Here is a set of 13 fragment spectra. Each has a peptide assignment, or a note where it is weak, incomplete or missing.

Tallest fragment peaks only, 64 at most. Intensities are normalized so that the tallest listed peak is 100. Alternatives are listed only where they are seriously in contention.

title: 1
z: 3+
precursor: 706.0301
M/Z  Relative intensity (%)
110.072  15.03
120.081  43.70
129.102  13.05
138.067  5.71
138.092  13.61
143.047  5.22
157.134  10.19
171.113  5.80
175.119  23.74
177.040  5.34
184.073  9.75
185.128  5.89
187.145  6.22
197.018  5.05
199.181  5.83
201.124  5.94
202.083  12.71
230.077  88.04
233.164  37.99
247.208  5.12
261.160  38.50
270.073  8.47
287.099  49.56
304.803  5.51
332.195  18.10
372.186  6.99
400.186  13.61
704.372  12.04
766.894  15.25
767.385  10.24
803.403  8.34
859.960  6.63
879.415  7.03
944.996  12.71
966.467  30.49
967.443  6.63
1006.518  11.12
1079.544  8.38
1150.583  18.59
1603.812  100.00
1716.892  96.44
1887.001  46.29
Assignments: 157.134 internal-IA-CO, 171.113 internal-GL, 175.119 y1, 185.128 internal-IA, 201.124 internal-LS, 202.083 a2, 230.077 b2, 270.073 b3-NH3, 287.099 b3, 372.186 a4, 400.186 b4, 704.372 y6, 766.894 y13++, 767.385 b8-NH3, 1603.812 y14, 1716.892 y15, 1887.001 y17
Suggested sequence: NN[Deamidated]GLIALSLREDDELMGVR
Reliability: favoured
Other contenders: N[Deamidated]NGLIALSLREDDELMGVR, outside chance

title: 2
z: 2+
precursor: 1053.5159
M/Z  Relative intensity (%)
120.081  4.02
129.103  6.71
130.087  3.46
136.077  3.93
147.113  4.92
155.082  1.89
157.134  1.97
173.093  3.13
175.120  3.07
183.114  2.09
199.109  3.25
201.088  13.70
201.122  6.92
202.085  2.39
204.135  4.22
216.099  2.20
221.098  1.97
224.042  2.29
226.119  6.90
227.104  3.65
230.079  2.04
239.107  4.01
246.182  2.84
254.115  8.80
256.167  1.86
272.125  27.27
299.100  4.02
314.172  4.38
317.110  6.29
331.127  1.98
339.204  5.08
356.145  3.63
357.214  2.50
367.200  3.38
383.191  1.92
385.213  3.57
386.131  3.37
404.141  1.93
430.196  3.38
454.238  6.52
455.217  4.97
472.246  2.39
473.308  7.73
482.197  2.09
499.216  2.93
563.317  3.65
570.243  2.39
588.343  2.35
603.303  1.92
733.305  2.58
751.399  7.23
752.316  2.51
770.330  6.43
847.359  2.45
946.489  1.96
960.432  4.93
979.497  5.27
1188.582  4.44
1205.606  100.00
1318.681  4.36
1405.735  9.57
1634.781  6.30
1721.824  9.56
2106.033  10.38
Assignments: 129.103 y1-H2O, 130.087 y1-NH3, 136.077 immonium Y, 147.113 y1, 173.093 a2, 183.114 internal-LS-H2O, 199.109 internal-PE-CO, 201.088 b2, 201.122 internal-LS, 202.085 internal-NS, 227.104 internal-PE, 230.079 internal-N[Deamidated]N, 246.182 y2, 254.115 b3-H2O, 256.167 internal-AAL, 272.125 b3, 299.100 internal-SN[Deamidated]N-H2O, 317.110 internal-SN[Deamidated]N, 356.145 internal-PEE, 357.214 a4, 367.200 b4-H2O, 385.213 b4, 404.141 internal-SN[Deamidated]NS, 430.196 internal-LSN[Deamidated]N, 454.238 b5-H2O, 455.217 internal-PEEV, 472.246 b5, 473.308 y4, 570.243 b6-NH3, 588.343 y5, 603.303 y10++, 733.305 internal-PEEVYD, 751.399 y6, 770.330 b8-H2O, 979.497 y8, 1188.582 y10-NH3, 1205.606 y10, 1318.681 y11, 1405.735 y12, 1634.781 y14, 1721.824 y15, 2106.033 parent
Suggested sequence: EAALSN[Deamidated]NSIPEEVYDNLVK
Reliability: favoured
Other contenders: EAALSNN[Deamidated]SIPEEVYDNLVK, outside chance

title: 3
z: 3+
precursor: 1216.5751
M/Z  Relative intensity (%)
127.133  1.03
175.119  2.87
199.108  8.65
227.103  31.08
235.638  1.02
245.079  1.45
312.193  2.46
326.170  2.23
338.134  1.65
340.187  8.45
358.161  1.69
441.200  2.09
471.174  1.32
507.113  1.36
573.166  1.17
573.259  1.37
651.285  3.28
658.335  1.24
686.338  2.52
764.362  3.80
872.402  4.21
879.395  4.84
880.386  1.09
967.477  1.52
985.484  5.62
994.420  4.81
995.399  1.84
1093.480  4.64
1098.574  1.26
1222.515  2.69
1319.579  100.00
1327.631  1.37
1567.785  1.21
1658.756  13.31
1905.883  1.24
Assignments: 175.119 y1, 199.108 internal-PE-CO, 227.103 internal-PE, 245.079 internal-DE, 326.170 internal-PEV, 340.187 internal-EIP, 358.161 internal-DEI, 441.200 internal-PEVD, 573.259 b5, 651.285 y5, 686.338 b6, 764.362 y6, 872.402 b8, 879.395 y7, 967.477 b9-H2O, 985.484 b9, 994.420 y8, 1093.480 y9, 1098.574 b10, 1222.515 y10, 1319.579 y11
Suggested sequence: LSQDEIDALLNGTGSTLDEP[Oxidation]EIPEVDDLSEMER selected as M+1
Reliability: probable

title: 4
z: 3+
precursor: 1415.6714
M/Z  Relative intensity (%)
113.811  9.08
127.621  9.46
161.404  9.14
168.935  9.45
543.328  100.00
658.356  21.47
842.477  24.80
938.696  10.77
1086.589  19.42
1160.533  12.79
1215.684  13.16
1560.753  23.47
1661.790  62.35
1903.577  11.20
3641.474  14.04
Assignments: 543.328 y5, 658.356 y6, 842.477 y8, 1560.753 y14, 1661.790 y15
Suggested sequence: SDVKN[Deamidated]DNTGDIVNGGLPNGVENPYITSSDWGWAIDPTGLR
Reliability: outside chance
Other contenders: SDVKNDN[Deamidated]TGDIVNGGLPNGVENPYITSSDWGWAIDPTGLR, outside chance; SDVKNDNTGDIVN[Deamidated]GGLPNGVENPYITSSDWGWAIDPTGLR, outside chance; SDVKNDNTGDIVNGGLPN[Deamidated]GVENPYITSSDWGWAIDPTGLR, outside chance

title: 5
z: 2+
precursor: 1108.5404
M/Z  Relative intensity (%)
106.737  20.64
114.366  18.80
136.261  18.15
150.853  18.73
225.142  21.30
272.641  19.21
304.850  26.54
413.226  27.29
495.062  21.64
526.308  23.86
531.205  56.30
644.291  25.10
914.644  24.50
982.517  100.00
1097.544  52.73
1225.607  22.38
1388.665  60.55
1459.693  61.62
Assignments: 413.226 y3, 526.308 y4, 531.205 b5, 644.291 b6, 982.517 y8, 1097.544 y9, 1225.607 y10, 1388.665 y11, 1459.693 y12
Suggested sequence: NTDEALLAYQN[Deamidated]GYVHLHTR
Reliability: secure

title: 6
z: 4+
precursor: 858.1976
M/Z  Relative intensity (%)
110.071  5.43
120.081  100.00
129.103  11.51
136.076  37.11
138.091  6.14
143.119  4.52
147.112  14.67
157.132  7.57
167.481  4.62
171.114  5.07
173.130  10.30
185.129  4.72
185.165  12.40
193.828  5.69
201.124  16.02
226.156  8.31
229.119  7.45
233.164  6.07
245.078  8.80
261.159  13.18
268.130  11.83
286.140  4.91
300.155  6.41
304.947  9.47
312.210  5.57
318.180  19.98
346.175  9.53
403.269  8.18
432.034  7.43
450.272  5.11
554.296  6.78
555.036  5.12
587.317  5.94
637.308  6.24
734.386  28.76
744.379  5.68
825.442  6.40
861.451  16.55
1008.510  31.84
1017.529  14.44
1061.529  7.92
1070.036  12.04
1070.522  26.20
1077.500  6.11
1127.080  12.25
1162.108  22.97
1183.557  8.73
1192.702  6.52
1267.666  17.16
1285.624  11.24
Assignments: 110.071 immonium H, 120.081 immonium F, 129.103 y1-H2O, 136.076 immonium Y, 143.119 internal-GL-CO, 147.112 y1, 157.132 internal-AL-CO, 171.114 internal-GL, 173.130 a2, 185.129 internal-AL, 201.124 b2, 229.119 internal-LD, 245.078 internal-DE, 300.155 internal-ALD, 318.180 internal-AFV, 450.272 y4, 861.451 b9, 1008.510 b10, 1017.529 y9, 1061.529 y19-NH3++, 1070.036 y19++, 1162.108 y21++, 1267.666 y11
Suggested sequence: VTGLQAYGAFVALDEETQGLVHISE[Methyl]VTHGFVK
Reliability: outside chance

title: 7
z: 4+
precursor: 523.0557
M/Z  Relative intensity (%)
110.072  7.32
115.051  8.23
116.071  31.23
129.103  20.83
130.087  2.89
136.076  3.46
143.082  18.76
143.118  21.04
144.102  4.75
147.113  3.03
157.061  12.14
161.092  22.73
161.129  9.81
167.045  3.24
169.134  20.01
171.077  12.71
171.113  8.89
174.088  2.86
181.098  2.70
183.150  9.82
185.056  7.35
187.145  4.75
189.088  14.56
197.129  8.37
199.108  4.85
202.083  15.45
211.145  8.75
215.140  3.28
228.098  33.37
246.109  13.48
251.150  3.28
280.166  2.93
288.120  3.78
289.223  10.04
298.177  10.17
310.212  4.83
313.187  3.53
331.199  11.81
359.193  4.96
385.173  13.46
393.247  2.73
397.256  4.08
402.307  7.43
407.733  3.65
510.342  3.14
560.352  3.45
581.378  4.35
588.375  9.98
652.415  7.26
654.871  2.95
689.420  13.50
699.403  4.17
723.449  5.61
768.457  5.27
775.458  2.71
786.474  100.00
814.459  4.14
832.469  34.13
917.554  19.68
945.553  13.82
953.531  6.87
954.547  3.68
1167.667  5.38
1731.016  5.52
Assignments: 110.072 immonium H, 129.103 y1-H2O, 130.087 y1-NH3, 147.113 y1, 161.092 a2, 171.077 b2-H2O, 189.088 b2, 228.098 b3-H2O, 246.109 b3, 288.120 internal-TAD, 289.223 y2, 310.212 internal-PLV, 331.199 a4, 359.193 b4, 385.173 internal-PTAD, 402.307 y3, 560.352 internal-PLVLH, 588.375 y5, 654.871 y13++, 689.420 y6, 768.457 y7-H2O, 786.474 y7, 1731.016 y17
Suggested sequence: STGLPLVLHGGTGIPTADIK[Methyl]K
Reliability: uncertain
Other contenders: STGLPLVLHGGTGIPTADIKK[Methyl], outside chance

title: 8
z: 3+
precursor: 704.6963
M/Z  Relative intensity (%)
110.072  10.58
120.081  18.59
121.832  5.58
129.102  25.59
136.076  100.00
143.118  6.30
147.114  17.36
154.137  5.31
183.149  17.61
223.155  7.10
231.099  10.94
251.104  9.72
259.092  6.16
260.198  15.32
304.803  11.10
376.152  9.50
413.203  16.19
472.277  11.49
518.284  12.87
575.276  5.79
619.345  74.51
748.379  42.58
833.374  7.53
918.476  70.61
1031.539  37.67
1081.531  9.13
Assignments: 120.081 immonium F, 129.102 y1-H2O, 136.076 immonium Y, 147.114 y1, 231.099 internal-SE[Methyl], 259.092 internal-EE, 260.198 y2, 413.203 internal-PLSD, 472.277 b4, 518.284 y4, 619.345 b5, 748.379 y6, 918.476 y8, 1031.539 b9, 1081.531 y9
Suggested sequence: KSE[Methyl]LFPLSDYGLTEEEIK
Reliability: outside chance

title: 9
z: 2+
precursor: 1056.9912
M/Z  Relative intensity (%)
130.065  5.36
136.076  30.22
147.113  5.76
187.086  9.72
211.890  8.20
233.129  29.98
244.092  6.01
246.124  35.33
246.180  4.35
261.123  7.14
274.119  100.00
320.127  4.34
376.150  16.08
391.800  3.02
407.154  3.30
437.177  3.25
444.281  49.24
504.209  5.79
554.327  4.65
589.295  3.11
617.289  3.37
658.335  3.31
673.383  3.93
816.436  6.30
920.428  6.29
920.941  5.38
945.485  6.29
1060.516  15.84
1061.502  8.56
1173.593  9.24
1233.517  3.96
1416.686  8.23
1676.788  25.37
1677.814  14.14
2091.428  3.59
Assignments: 136.076 immonium Y, 147.113 y1, 233.129 internal-YP-CO, 244.092 internal-DQ, 246.124 a2, 246.180 y2, 261.123 internal-YP, 274.119 b2, 376.150 internal-PYD, 407.154 internal-YDQ, 437.177 b3, 444.281 y4, 504.209 internal-PYDQ, 554.327 y5-H2O, 617.289 internal-PYDQL, 673.383 y6, 816.436 y7, 920.428 y15++, 945.485 y8, 1060.516 y9, 1173.593 y10, 1416.686 y12, 1676.788 y14
Suggested sequence: SWYPYDQLDEE[Methyl]TQPTVK
Reliability: probable
Other contenders: SWYPYDQLDE[Methyl]ETQPTVK, outside chance

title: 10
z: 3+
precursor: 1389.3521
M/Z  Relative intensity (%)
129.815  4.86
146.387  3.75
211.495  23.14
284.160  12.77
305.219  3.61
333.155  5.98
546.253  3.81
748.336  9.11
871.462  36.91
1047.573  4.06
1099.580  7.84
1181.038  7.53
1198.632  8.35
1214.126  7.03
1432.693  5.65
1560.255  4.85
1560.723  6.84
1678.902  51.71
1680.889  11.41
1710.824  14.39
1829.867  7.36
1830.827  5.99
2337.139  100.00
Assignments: 284.160 b3-H2O, 333.155 internal-FNA, 546.253 b5-NH3, 748.336 internal-PFC[+71.0371]TID, 871.462 y7, 1099.580 y9, 1198.632 y10, 1560.255 y28++, 1560.723 b16-NH3, 1678.902 y15
Suggested sequence: STLFNAITQAGAESAN[+0.9840]YPFC[+71.0371]TIDPNVGIVEVPDDRLQK
Reliability: outside chance
Other contenders: STLFNAITQAGAESANYPFC[+71.0371]TIDPNVGIVEVPDDRLQK selected as M+1, outside chance; STLFN[+0.9840]AITQAGAESANYPFC[+71.0371]TIDPNVGIVEVPDDRLQK, outside chance

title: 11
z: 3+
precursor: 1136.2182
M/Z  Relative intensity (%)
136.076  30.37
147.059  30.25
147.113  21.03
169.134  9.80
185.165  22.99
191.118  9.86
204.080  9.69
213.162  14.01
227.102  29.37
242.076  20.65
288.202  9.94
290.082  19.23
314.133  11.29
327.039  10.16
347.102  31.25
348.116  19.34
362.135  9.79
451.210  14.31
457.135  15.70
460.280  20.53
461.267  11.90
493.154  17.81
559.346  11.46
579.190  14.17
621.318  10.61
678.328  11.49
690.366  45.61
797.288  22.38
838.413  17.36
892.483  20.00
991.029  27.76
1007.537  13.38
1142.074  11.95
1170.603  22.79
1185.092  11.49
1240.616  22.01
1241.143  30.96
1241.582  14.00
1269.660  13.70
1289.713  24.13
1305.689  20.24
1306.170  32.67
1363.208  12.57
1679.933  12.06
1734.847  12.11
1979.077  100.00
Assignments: none
Suggested sequence: no confident match

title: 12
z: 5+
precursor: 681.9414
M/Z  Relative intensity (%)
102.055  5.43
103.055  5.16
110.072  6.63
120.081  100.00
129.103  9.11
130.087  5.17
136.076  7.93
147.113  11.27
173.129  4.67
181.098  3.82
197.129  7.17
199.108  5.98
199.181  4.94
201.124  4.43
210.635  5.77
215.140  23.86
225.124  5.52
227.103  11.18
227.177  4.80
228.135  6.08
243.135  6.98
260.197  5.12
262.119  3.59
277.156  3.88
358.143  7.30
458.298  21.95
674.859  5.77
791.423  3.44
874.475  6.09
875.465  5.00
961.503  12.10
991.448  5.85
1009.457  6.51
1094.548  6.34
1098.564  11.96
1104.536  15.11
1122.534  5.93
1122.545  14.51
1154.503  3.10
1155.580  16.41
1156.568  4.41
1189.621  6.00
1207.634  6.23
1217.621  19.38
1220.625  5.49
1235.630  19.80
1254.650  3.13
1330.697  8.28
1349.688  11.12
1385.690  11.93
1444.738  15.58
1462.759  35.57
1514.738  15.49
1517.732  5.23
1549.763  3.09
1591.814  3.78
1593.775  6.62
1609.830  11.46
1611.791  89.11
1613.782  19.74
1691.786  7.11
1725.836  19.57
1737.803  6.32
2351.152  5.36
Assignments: none
Suggested sequence: unknown

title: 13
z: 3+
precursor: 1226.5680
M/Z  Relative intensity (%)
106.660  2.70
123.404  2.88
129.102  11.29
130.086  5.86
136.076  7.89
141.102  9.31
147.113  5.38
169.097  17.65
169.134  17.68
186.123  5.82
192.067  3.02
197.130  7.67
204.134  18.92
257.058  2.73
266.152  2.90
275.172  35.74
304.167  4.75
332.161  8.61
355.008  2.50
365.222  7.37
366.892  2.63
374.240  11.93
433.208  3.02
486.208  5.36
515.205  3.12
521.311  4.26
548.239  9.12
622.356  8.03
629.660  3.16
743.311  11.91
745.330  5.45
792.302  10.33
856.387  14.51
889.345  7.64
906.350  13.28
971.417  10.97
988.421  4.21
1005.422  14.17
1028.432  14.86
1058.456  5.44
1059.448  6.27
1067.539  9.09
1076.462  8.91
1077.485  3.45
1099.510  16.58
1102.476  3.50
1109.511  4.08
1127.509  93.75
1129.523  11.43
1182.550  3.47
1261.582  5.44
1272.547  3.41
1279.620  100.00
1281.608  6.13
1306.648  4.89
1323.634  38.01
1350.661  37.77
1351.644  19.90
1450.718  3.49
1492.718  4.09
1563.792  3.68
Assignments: 129.102 y1-H2O, 130.086 y1-NH3, 136.076 immonium Y, 141.102 internal-PA-CO, 147.113 y1, 169.097 internal-PA, 169.134 internal-VP-CO, 186.123 y2-H2O, 197.130 internal-VP, 204.134 y2, 275.172 y3, 332.161 internal-PAY, 374.240 y4, 433.208 internal-PAYT, 486.208 b4, 521.311 y5, 548.239 internal-PAYTD, 622.356 y6, 743.311 b7, 856.387 b8, 971.417 b9, 1028.432 b10, 1067.539 y10, 1109.511 b11-H2O, 1127.509 b11, 1129.523 y21++, 1182.550 y11, 1279.620 y12, 1323.634 b13, 1350.661 y13, 1563.792 y15
Suggested sequence: GQYHAGEIDGVPVPAYTDEDNVAPDSNTE[Methyl]TFVAGK
Reliability: probable

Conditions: The sample analysed here came from Bacillus subtilis subsp. subtilis str. 168. B. subtilis 168 cells crosslinked in cell with DSSO or untreated, lysed, native size-exclusion co-fractionation, trypsin digestion, C18 cleanup; label-free LC-MS/MS on Q Exactive HF with Ultimate 3000, 90 min gradient; MaxQuant peak lists. The digest was prepared with trypsin.